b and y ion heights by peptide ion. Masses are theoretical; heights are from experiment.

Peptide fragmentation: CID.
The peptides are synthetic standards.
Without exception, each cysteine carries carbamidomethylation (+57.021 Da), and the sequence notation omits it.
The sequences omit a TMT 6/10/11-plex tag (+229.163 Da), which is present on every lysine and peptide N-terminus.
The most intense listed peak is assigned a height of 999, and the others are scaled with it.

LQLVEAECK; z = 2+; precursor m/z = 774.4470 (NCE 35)
  ion 343.254: 390 b(1)
  ion 376.276: 260 y(1)
  ion 471.313: 879 b(2)
  ion 536.306: 629 y(2)
  ion 539.294: 10 y(7)++
  ion 584.397: 849 b(3)
  ion 665.349: 390 y(3)
  ion 683.465: 779 b(4)
  ion 736.386: 899 y(4)
  ion 812.508: 799 b(5)
  ion 865.429: 999 y(5)
  ion 883.545: 340 b(6)
  ion 964.497: 909 y(6)
  ion 1012.588: 549 b(7)
  ion 1077.581: 669 y(7)
  ion 1172.618: 130 b(8)
  ion 1205.640: 519 y(8)

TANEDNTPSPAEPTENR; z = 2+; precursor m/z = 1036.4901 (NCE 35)
  ion 289.162: 10 y(2)
  ion 331.218: 40 b(1)
  ion 402.255: 50 b(2)
  ion 516.298: 90 b(3)
  ion 599.789: 110 y(11)++
  ion 616.305: 659 y(5)
  ion 645.341: 150 b(4)
  ion 745.348: 70 y(6)
  ion 760.367: 999 b(5)
  ion 778.845: 10 y(14)++
  ion 816.385: 20 y(7)
  ion 874.410: 200 b(6)
  ion 913.437: 330 y(8)
  ion 975.458: 420 b(7)
  ion 1000.469: 80 y(9)
  ion 1072.511: 20 b(8)
  ion 1097.522: 639 y(10)
  ion 1159.543: 170 b(9)
  ion 1198.570: 120 y(11)
  ion 1312.613: 729 y(12)
  ion 1327.633: 110 b(11)
  ion 1427.640: 130 y(13)
  ion 1456.675: 460 b(12)
  ion 1556.682: 40 y(14)
  ion 1654.776: 20 b(14)
  ion 1670.725: 40 y(15)
  ion 1741.762: 60 y(16)
  ion 1783.818: 50 b(15)
  ion 1897.861: 40 b(16)

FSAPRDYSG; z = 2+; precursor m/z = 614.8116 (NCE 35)
  ion 326.135: 10 y(3)
  ion 347.661: 10 y(6)++
  ion 377.239: 170 b(1)
  ion 394.734: 200 b(5)++
  ion 452.248: 999 b(6)++
  ion 464.271: 170 b(2)
  ion 533.780: 210 b(7)++
  ion 535.308: 490 b(3)
  ion 577.296: 220 b(8)++
  ion 597.263: 90 y(5)
  ion 632.361: 30 b(4)
  ion 694.315: 170 y(6)
  ion 765.353: 110 y(7)
  ion 788.462: 10 b(5)
  ion 852.385: 470 y(8)
  ion 903.489: 10 b(6)

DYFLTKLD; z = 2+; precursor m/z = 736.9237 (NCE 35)
  ion 345.197: 290 b(1)
  ion 508.260: 180 b(2)
  ion 564.829: 10 y(7)++
  ion 604.387: 230 y(3)
  ion 613.863: 999 b(6)++
  ion 655.329: 290 b(3)
  ion 670.405: 919 b(7)++
  ion 705.434: 300 y(4)
  ion 768.413: 200 b(4)
  ion 818.518: 220 y(5)
  ion 869.461: 100 b(5)
  ion 965.587: 210 y(6)
  ion 1128.650: 270 y(7)
  ion 1226.719: 10 b(6)

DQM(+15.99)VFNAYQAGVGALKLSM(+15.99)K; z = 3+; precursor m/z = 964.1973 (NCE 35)
  ion 345.197: 400 b(1)
  ion 376.276: 400 y(1)
  ion 473.256: 200 b(2)
  ion 610.343: 200 y(3)
  ion 661.418: 400 y(8)++
  ion 719.360: 400 b(4)
  ion 723.427: 400 y(4)
  ion 739.462: 400 y(10)++
  ion 866.428: 200 b(5)
  ion 980.471: 200 b(6)
  ion 1013.082: 200 y(15)++
  ion 1051.508: 599 b(7)
  ion 1080.685: 400 y(5)
  ion 1084.582: 999 b(16)++
  ion 1086.616: 599 y(16)++
  ion 1136.150: 200 y(17)++
  ion 1141.124: 599 b(17)++
  ion 1184.640: 400 b(18)++
  ion 1193.769: 200 y(6)
  ion 1209.668: 400 y(18)++
  ion 1214.571: 400 b(8)
  ion 1258.158: 599 b(19)++
  ion 1273.697: 200 y(19)++
  ion 1321.828: 599 y(8)
  ion 1413.667: 200 b(10)

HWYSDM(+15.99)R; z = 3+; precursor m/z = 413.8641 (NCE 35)
  ion 175.119: 30 y(1)
  ion 184.118: 30 b(1)++
  ion 277.158: 194 b(2)++
  ion 322.154: 731 y(2)
  ion 358.690: 224 b(3)++
  ion 367.229: 597 b(1)
  ion 402.206: 119 b(4)++
  ion 437.181: 194 y(3)
  ion 459.719: 999 b(5)++
  ion 524.213: 581 y(4)
  ion 533.237: 15 b(6)++
  ion 553.308: 268 b(2)
  ion 687.277: 149 y(5)

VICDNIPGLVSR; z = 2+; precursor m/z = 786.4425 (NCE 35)
  ion 262.151: 20 y(2)
  ion 329.239: 260 b(1)
  ion 361.219: 20 y(3)
  ion 442.323: 170 b(2)
  ion 531.325: 40 y(5)
  ion 602.353: 90 b(3)
  ion 628.378: 490 y(6)
  ion 717.380: 889 b(4)
  ion 741.462: 170 y(7)
  ion 831.423: 360 b(5)
  ion 855.505: 999 y(8)
  ion 944.507: 629 b(6)
  ion 970.532: 110 y(9)
  ion 1041.560: 10 b(7)
  ion 1098.582: 50 b(8)
  ion 1130.562: 360 y(10)
  ion 1211.666: 70 b(9)
  ion 1243.646: 470 y(11)
  ion 1310.734: 50 b(10)
  ion 1397.766: 50 b(11)

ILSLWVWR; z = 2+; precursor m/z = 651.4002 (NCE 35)
  ion 343.254: 460 b(1)
  ion 361.198: 100 y(2)
  ion 456.338: 270 b(2)
  ion 460.267: 50 y(3)
  ion 543.370: 280 b(3)
  ion 646.346: 70 y(4)
  ion 656.454: 270 b(4)
  ion 759.430: 140 y(5)
  ion 842.534: 649 b(5)
  ion 846.462: 509 y(6)
  ion 941.602: 969 b(6)
  ion 959.546: 999 y(7)
  ion 1127.682: 190 b(7)

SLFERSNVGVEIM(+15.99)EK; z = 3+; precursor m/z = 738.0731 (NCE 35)
  ion 376.276: 666 y(1)
  ion 505.318: 333 y(2)
  ion 652.354: 333 y(3)
  ion 659.869: 666 b(10)++
  ion 706.397: 999 b(4)
  ion 724.391: 999 b(11)++
  ion 780.933: 333 b(12)++
  ion 918.972: 333 b(14)++
  ion 1318.732: 333 b(10)

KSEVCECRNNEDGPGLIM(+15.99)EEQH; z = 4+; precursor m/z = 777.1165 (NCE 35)
  ion 402.255: 30 b(3)++
  ion 451.789: 20 b(4)++
  ion 503.264: 10 b(8)+++
  ion 531.805: 10 b(5)++
  ion 535.253: 10 y(9)++
  ion 542.221: 10 y(4)
  ion 579.292: 20 b(10)+++
  ion 596.326: 70 b(6)++
  ion 622.306: 60 b(11)+++
  ion 660.649: 999 b(12)+++
  ion 674.460: 10 b(2)
  ion 679.656: 70 b(13)+++
  ion 689.256: 30 y(5)
  ion 712.007: 20 b(14)+++
  ion 731.014: 280 b(15)+++
  ion 754.392: 10 b(8)++
  ion 768.709: 20 b(16)+++
  ion 802.340: 30 y(6)
  ion 803.503: 20 b(3)
  ion 806.403: 120 b(17)+++
  ion 855.415: 90 b(18)+++
  ion 868.435: 20 b(10)++
  ion 877.892: 10 y(15)++
  ion 898.429: 90 b(19)+++
  ion 932.956: 40 b(11)++
  ion 941.443: 120 b(20)+++
  ion 957.907: 20 y(16)++
  ion 972.445: 30 y(8)
  ion 984.130: 170 b(21)+++
  ion 990.469: 210 b(12)++
  ion 1018.980: 70 b(13)++
  ion 1062.602: 40 b(5)
  ion 1069.498: 10 y(9)
  ion 1096.017: 70 b(15)++
  ion 1126.520: 110 y(10)
  ion 1152.559: 120 b(16)++
  ion 1209.101: 90 b(17)++

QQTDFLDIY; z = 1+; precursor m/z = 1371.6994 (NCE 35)
  ion 486.287: 30 b(2)
  ion 587.335: 30 b(3)
  ion 702.362: 380 b(4)
  ion 849.430: 200 b(5)
  ion 962.514: 210 b(6)
  ion 1077.541: 999 b(7)
  ion 1190.625: 579 b(8)

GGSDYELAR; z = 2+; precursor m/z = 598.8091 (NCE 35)
  ion 175.119: 40 y(1)
  ion 246.156: 10 y(2)
  ion 287.192: 20 b(1)
  ion 344.213: 20 b(2)
  ion 359.240: 220 y(3)
  ion 431.245: 30 b(3)
  ion 488.283: 10 y(4)
  ion 546.272: 999 b(4)
  ion 651.346: 869 y(5)
  ion 709.335: 90 b(5)
  ion 766.373: 10 y(6)
  ion 838.378: 500 b(6)
  ion 853.405: 10 y(7)
  ion 910.427: 30 y(8)
  ion 951.462: 170 b(7)
  ion 1022.499: 180 b(8)

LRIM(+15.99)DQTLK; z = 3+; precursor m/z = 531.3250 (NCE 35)
  ion 376.276: 250 y(1)
  ion 437.755: 999 b(5)++
  ion 489.360: 250 y(2)
  ion 590.407: 125 y(3)
  ion 718.466: 999 y(4)